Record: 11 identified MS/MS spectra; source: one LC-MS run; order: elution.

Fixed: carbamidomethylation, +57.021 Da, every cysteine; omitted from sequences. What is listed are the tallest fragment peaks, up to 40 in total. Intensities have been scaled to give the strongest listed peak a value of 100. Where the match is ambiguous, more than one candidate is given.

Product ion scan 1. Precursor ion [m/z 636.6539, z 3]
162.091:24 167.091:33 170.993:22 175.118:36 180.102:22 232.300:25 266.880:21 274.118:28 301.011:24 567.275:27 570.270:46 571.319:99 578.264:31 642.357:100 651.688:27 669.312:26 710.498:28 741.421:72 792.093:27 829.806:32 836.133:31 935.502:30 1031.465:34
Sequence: FSGATHGLMAGHVAPEAVR, probability 90%
Monoisotopic mass: 1906.9472 Da
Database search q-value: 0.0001
From protein: Dihydroxy-acid dehydratase (ilvD, A0A0K2GGT9)
Measured neutral mass: 1906.940 Da
Residues whose order the peaks leave open: F1-A10, G11-H12, P15-V18
Annotated peaks: 175.118: y1, 274.118: b3-H2O, 571.319: y5, 642.357: y6, 669.312: b14^2+, 741.421: y7, 935.502: y9

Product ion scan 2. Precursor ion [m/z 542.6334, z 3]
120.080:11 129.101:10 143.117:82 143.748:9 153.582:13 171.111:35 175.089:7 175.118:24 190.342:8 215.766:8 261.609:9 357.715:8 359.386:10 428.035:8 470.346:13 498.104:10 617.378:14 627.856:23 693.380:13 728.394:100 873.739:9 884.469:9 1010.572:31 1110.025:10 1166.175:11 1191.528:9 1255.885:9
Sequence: AVAMSRPAGAPPVFVR, probability 90%
Monoisotopic mass: 1624.8872 Da
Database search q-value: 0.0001
From protein: histidine kinase (NITMOv2_0714, A0A0K2G890)
Measured neutral mass: 1624.878 Da
Residues whose order the peaks leave open: A1-V2, A3-R6, P7-A10, P12-V15
Annotated peaks: 120.080: immonium F, 143.117: a2, 171.111: b2, 175.118: y1, 357.715: y6^2+, 617.378: y5, 728.394: y14^2+, 1010.572: y10

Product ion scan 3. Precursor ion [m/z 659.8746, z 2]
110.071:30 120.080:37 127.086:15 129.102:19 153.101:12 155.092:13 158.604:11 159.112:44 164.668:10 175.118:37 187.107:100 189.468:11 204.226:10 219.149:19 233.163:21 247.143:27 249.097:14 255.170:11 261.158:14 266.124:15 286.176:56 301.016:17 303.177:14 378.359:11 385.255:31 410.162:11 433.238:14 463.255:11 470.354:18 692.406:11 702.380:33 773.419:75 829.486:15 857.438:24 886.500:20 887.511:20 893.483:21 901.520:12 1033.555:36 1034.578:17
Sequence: SVVFIANTAIQR, probability 99%
Monoisotopic mass: 1317.7405 Da
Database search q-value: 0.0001
From protein: Peptidase S1C, HtrA family (NITMOv2_0799, A0A0K2G8P6)
Measured neutral mass: 1317.735 Da
Residues whose order the peaks leave open: S1-V2, N7-I10
Annotated peaks: 120.080: immonium F, 159.112: a2, 175.118: y1, 187.107: b2, 219.149: internal-VF-CO, 233.163: internal-FI-CO, 247.143: internal-VF, 261.158: internal-FI, 286.176: b3, 303.177: y2, 433.238: b4, 702.380: y6, 773.419: y7, 886.500: y8, 887.511: y8 isotope, 1033.555: y9

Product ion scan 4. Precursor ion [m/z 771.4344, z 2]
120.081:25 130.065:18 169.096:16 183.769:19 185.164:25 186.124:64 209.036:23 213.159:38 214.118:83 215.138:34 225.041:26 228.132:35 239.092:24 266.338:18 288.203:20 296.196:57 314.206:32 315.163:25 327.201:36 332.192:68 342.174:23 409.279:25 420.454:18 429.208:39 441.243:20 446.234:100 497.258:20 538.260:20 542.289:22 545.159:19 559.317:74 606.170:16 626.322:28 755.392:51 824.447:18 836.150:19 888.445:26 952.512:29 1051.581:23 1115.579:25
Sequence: VITLVQGVM(ox)APELR, probability 90%
Monoisotopic mass: 1540.8647 Da
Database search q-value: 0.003
From protein: Cell division ATP-binding protein FtsE (ftsE, A0A0K2GG77)
Measured neutral mass: 1540.854 Da
Residues whose order the peaks leave open: V1-I2, V5-Q6, G7-E12, L13-R14
Annotated peaks: 185.164: a2, 213.159: b2, 288.203: y2, 296.196: b3-H2O, 314.206: b3, 409.279: b4-H2O, 888.445: y8, 952.512: y9-CH4SO, 1051.581: y10-CH4SO, 1115.579: y10

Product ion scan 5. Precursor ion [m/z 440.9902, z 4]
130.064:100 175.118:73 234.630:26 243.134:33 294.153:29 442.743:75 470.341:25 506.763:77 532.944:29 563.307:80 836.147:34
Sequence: VHGIASALELFYERR, probability 90%
Monoisotopic mass: 1759.9370 Da
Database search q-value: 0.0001
From protein: J domain-containing protein (NITMOv2_1030, A0A0K2G918)
Measured neutral mass: 1759.932 Da
Residues whose order the peaks leave open: V1-G3, I4-A7, E9-R14
Annotated peaks: 175.118: y1, 243.134: internal-LE, 294.153: b3, 506.763: y7^2+, 563.307: y8^2+

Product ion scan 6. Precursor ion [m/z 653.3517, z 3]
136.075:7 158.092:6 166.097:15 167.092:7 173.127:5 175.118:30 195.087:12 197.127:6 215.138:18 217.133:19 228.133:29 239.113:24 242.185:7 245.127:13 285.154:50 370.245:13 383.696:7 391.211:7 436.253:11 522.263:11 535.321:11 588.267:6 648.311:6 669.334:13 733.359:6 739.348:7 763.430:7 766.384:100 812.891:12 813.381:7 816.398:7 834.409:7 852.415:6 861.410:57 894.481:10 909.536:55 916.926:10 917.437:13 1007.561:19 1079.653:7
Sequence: ELGHSINTVLKPFFAER, probability 90%
Monoisotopic mass: 1957.0421 Da
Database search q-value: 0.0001
From protein: Phosphoribosylaminoimidazole-succinocarboxamide synthase (purC, A0A0K2G9W0)
Measured neutral mass: 1957.033 Da
Residues whose order the peaks leave open: E1-T8, F14-E16
Annotated peaks: 158.092: y1-NH3, 175.118: y1, 215.138: a2, 383.696: y6^2+, 522.263: y4, 669.334: y5, 733.359: b7-H2O, 766.384: y6, 834.409: b8-H2O, 852.415: b8, 894.481: y7, 1007.561: y8

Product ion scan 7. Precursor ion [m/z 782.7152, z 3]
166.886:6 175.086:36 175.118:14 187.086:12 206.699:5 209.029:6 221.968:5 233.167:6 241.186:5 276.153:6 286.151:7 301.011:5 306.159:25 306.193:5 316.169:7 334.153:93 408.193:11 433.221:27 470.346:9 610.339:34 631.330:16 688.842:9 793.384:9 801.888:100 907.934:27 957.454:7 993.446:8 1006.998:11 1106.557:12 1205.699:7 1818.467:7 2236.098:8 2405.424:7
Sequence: FWVVPDPEDRPWPDQAHVR, probability 90%
Monoisotopic mass: 2345.1341 Da
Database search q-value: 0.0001
From protein: Putative Efflux transporter, membrane fusion protein (NITMOv2_4292, A0A0K2GIH5)
Measured neutral mass: 2345.124 Da
Residues whose order the peaks leave open: F1-W2, P5-D6, P7-E8, R10-D14, Q15-V18
Annotated peaks: 175.118: y1, 286.151: internal-WV, 306.159: a2, 334.153: b2, 433.221: b3, 610.339: y5, 631.330: y10^2+, 688.842: y11^2+, 801.888: y13^2+, 907.934: y15^2+, 957.454: y16^2+, 1006.998: y17^2+

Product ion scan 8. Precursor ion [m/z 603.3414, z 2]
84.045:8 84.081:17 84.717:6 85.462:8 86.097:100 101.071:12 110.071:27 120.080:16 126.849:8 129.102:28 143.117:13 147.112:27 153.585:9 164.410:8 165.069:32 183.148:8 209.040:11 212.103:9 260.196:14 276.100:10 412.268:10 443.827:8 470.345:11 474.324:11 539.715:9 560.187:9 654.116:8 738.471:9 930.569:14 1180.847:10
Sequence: M(ox)QTLIETLLK, probability 90%
Monoisotopic mass: 1204.6737 Da
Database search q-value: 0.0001
From protein: NADH-quinone oxidoreductase, subunits C and D (nuoCD, A0A0K2G8R0)
Measured neutral mass: 1204.668 Da
Residues whose order the peaks leave open: M1-Q2, T3-E6, T7-L8
Annotated peaks: 84.045: immonium E-H2O, 84.081: immonium K-NH3, 86.097: immonium L/I, 101.071: immonium Q, 129.102: y1-H2O, 147.112: y1, 212.103: b2-CH4SO, 260.196: y2, 276.100: b2, 474.324: y4, 930.569: y8

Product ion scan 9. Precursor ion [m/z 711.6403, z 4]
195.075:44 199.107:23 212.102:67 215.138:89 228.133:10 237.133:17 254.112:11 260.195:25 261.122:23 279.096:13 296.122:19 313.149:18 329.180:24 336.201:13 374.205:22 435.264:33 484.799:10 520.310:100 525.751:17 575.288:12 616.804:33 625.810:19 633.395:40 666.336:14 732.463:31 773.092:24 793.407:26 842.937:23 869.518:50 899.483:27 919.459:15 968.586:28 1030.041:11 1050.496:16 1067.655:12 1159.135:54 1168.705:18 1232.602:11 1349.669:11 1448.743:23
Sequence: TINPTPGGPDREPLMVTVVHVLPYLK, probability 90%
Monoisotopic mass: 2842.5415 Da
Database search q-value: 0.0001
From protein: Putative Universal stress protein UspA (NITMOv2_3819, A0A0K2GH77)
Measured neutral mass: 2842.532 Da
Residues whose order the peaks leave open: T1-I2, P4-T5, P6-V16, P23-Y24, L25-K26
Annotated peaks: 199.107: internal-PT, 212.102: internal-NP, 215.138: b2, 228.133: internal-IN, 237.133: internal-VH, 260.195: y2, 261.122: internal-PY, 313.149: internal-NPT, 329.180: b3, 336.201: internal-VVH, 374.205: internal-LPY, 435.264: y7^2+, 484.799: y8^2+, 520.310: y4, 633.395: y5, 732.463: y6, 773.092: y21^3+, 869.518: y7, 968.586: y8, 1067.655: y9, 1159.135: y21^2+, 1168.705: y10

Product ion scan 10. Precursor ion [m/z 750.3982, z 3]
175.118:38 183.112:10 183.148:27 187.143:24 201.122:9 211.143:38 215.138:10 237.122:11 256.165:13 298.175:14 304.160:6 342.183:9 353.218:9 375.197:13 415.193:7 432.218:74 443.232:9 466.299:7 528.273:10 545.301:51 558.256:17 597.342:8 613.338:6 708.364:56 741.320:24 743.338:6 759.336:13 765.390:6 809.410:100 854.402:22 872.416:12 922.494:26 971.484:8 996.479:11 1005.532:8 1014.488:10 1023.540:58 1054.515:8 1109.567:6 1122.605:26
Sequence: AALPLMTDGGSIVTLTYLGAER, probability 99%
Monoisotopic mass: 2248.1773 Da
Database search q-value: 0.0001
From protein: Enoyl-[acyl-carrier-protein] reductase [NADH] (fabI, A0A0K2G6S1)
Measured neutral mass: 2248.173 Da
Residues whose order the peaks leave open: A1-L3, T7-S11
Annotated peaks: 175.118: y1, 183.112: internal-SI-H2O, 183.148: internal-LP-CO, 187.143: internal-TL-CO, 201.122: internal-SI, 211.143: internal-LP, 215.138: internal-TL, 256.165: b3, 304.160: y2, 342.183: internal-PLM, 353.218: b4, 375.197: y3, 415.193: y4-NH3, 432.218: y4, 443.232: internal-PLMT, 466.299: b5, 528.273: y5-NH3, 545.301: y5, 558.256: internal-PLMTD, 597.342: b6, 708.364: y6, 809.410: y7, 922.494: y8, 996.479: b11-H2O, 1005.532: y9-H2O, 1014.488: b11, 1023.540: y9, 1109.567: b12-H2O, 1122.605: y10

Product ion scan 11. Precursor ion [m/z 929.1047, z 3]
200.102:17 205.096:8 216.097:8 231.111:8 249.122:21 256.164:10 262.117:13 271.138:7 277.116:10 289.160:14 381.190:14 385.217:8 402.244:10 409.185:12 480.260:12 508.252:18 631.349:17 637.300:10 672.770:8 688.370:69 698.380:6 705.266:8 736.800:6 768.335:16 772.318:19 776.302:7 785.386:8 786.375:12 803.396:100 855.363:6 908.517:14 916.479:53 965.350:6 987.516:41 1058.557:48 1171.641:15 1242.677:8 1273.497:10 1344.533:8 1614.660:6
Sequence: GFGFVEMSSDSEAQAAIAALNGTQLGGR at M+1, probability 90%
Monoisotopic mass: 2783.3185 Da
Measured neutral mass: 2784.292 Da (M+1 peak)
Residues whose order the peaks leave open: G1-F2, S9-E12, Q14-A16, I17-N21, T23-Q24, G26-R28
Annotated peaks: 205.096: b2, 256.164: internal-AAI, 262.117: b3, 271.138: internal-AQA, 289.160: y3, 381.190: a4, 385.217: y4-NH3, 402.244: y4, 409.185: b4, 480.260: a5, 508.252: b5, 631.349: y6, 637.300: b6, 688.370: y7, 768.335: b7, 785.386: y8-NH3, 855.363: b8, 1273.497: b12, 1344.533: b13, 1614.660: b16

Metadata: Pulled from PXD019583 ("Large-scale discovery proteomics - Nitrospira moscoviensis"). The origin of the sample is Nitrospira moscoviensis. Conditions of this sample: run type: fraction series; strain: M-1; genome: NZ_CP011801.1; material: cells; medium: NOB mineral salts medium with nitrite; setting: membrane bioreactor, steady state; extract: soluble protein fraction, high pH reversed-phase fractionated; fraction: high pH fraction 7. Proteins were digested with trypsin. The mass spectrometer was Q Exactive.